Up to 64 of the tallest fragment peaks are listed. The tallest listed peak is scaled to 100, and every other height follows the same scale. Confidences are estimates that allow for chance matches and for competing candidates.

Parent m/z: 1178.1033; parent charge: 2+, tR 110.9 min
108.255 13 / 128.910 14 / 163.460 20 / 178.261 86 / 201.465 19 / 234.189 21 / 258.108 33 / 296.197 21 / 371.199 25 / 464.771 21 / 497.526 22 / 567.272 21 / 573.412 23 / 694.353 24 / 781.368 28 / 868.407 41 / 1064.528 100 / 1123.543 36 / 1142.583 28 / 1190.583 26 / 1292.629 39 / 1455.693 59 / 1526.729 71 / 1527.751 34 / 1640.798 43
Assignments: 781.368 (y7); 868.407 (y8); 1064.528 (y10); 1292.629 (y12); 1455.693 (y13); 1526.729 (y14); 258.108 (b3-18)
Proposed sequence: TSSILDVIAYDLPVSSLDFDGK
Confidence: 0.90
Modifications: none | Mass error: +1.2 ppm | Matched intensity: 43% | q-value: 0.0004 | Order not fixed by the main ion series: T1-I8, D11-L12, P13-V14, S16-K22

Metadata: The sample: organism: Saccharomyces cerevisiae. Digested with trypsin. Precursor fragmentation: HCD.